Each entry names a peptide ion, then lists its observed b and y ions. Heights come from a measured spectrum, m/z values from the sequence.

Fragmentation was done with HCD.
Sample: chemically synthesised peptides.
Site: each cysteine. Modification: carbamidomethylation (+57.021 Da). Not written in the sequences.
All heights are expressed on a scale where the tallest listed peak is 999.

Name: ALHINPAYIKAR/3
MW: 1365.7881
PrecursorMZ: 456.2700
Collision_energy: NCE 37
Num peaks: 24
175.119 636 y1+
185.128 50 b2+
244.171 56 y4++
246.156 232 y2+
275.161 68 b5++
322.187 522 b3+
323.687 86 b6++
325.703 51 y5++
359.206 18 b7++
361.221 32 y6++
374.251 624 y3+
409.748 173 y7++
435.271 174 b4+
466.769 24 y8++
487.335 621 y4+
549.314 926 b5+
646.367 36 b6+
650.398 999 y5+
717.404 83 b7+
721.436 166 y6+
818.488 265 y7+
880.468 32 b8+
932.531 156 y8+
1045.615 41 y9+

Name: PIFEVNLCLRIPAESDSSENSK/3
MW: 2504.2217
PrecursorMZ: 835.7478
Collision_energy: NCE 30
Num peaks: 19
147.113 123 y1+
211.144 779 b2+
234.145 132 y2+
348.188 106 y3+
358.213 191 b3+
487.255 245 b4+
621.837 83 b10++
651.294 191 y6+
678.379 104 b11++
710.339 63 y13++
813.451 115 b7+
826.945 158 b14++
846.896 182 y15++
903.439 228 y16++
960.460 406 y17++
1009.994 410 y18++
1074.516 329 y19++
1148.050 999 y20++
1150.486 166 y11+

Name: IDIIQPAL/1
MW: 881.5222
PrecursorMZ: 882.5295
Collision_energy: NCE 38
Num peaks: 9
132.102 66 y1+
203.139 254 y2+
229.118 972 b2+
300.192 346 y3+
342.202 999 b3+
428.250 12 y4+
455.286 53 b4+
583.345 3 b5+
680.398 3 b6+

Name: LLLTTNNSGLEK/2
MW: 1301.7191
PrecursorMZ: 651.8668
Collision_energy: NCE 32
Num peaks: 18
147.113 52 y1+
227.175 980 b2+
276.155 54 y2+
340.259 96 b3+
389.239 24 y3+
431.717 32 y8++
441.307 35 b4+
446.261 105 y4+
482.241 32 y9++
533.293 125 y5+
538.783 35 y10++
595.325 8 y11++
647.336 108 y6+
761.379 252 y7+
862.427 596 y8+
963.474 999 y9+
1076.558 827 y10+
1189.642 76 y11+

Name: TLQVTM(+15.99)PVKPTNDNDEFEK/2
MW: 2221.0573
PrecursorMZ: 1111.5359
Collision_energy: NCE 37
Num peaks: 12
147.113 274 y1+
215.139 494 b2+
276.155 245 y2+
343.198 999 b3+
423.224 295 y3+
442.266 172 b4+
552.266 253 y4+
667.293 110 y5+
781.336 195 y6+
1208.507 703 y10+
1336.602 154 y11+
1532.723 105 y13+

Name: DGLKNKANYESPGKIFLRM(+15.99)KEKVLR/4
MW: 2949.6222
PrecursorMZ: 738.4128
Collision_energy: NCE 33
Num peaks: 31
175.119 600 y1+
243.141 86 b7+++
286.140 72 b3+
414.235 43 b4+
421.230 62 b8++
502.762 68 b9++
515.366 115 y4+
528.278 148 b5+
567.283 129 b10++
577.687 437 y14+++
606.698 277 y15+++
610.799 145 b11++
656.373 91 b6+
668.400 144 y10++
704.066 87 y17+++
724.942 287 y11++
727.410 87 b7+
788.990 58 y12++
808.458 94 y20+++
817.500 220 y13++
841.453 145 b8+
846.472 164 y21+++
866.027 999 y14++
889.171 120 y22+++
909.543 622 y15++
974.064 265 y16++
1055.596 120 y17++
1112.617 68 y18++
1133.559 77 b10+
1148.136 100 y19++
1220.591 84 b11+

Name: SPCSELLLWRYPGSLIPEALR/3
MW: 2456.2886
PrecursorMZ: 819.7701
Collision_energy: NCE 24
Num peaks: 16
185.092 146 b2+
345.123 130 b3+
585.336 532 y5+
621.819 251 b10++
686.391 612 y12++
703.350 318 b11++
779.430 999 y13++
787.365 239 b7+
835.972 643 y14++
892.515 262 y15++
949.057 446 y16++
1013.578 223 y17++
1052.610 320 y10+
1057.094 598 y18++
1137.109 213 y19++
1242.630 215 b10+

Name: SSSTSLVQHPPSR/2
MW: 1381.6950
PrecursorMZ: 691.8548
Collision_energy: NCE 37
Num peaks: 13
175.071 91 b2+
175.119 89 y1+
262.151 67 y2+
359.204 154 y3+
456.257 999 y4+
561.307 50 y10++
593.315 287 y5+
721.374 290 y6+
820.442 389 y7+
933.526 129 y8+
1020.559 232 y9+
1121.606 77 y10+
1208.591 80 b12+

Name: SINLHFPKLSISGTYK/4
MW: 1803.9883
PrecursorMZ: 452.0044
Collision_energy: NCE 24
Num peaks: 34
147.113 73 y1+
201.123 162 b2+
234.626 15 y4++
278.142 68 y5++
310.176 41 y2+
315.166 18 b3+
356.692 15 b6++
405.219 17 b7++
411.224 31 y3+
414.236 18 y11+++
428.250 16 b4+
434.742 13 y8++
446.591 56 b12+++
459.922 65 y12+++
468.245 167 y4+
497.617 48 y13+++
499.280 29 b14+++
525.808 30 b9++
535.631 999 y14+++
547.316 110 y10++
555.277 259 y5+
565.309 60 b5+
569.324 154 b10++
573.326 160 y15+++
620.850 134 y11++
625.866 77 b11++
668.361 36 y6+
669.382 30 b12++
689.380 94 y12++
712.378 21 b6+
745.922 24 y13++
755.393 72 y7+
937.525 23 b8+
1093.625 23 y10+

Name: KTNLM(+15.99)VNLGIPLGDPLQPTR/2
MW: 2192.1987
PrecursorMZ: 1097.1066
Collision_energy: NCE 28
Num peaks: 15
175.119 85 y1+
373.219 184 y3+
501.278 34 y4+
604.312 39 b5+
703.381 38 b6+
711.415 999 y6+
883.463 95 y8+
930.508 104 b8+
1093.600 833 y10+
1100.613 423 b10+
1263.706 228 y12+
1376.790 43 y13+
1482.798 242 b14+
1490.833 97 y14+
1589.901 43 y15+

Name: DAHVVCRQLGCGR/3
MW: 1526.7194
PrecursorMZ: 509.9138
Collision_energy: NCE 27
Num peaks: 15
187.071 15 b2+
324.130 289 b3+
419.703 32 b7++
423.199 108 b4+
423.722 37 y7++
449.193 70 y4+
483.732 36 b8++
503.737 152 y8++
522.267 34 b5+
540.274 45 b9++
553.271 843 y9++
562.277 17 y5+
568.785 18 b10++
602.806 999 y10++
671.335 202 y11++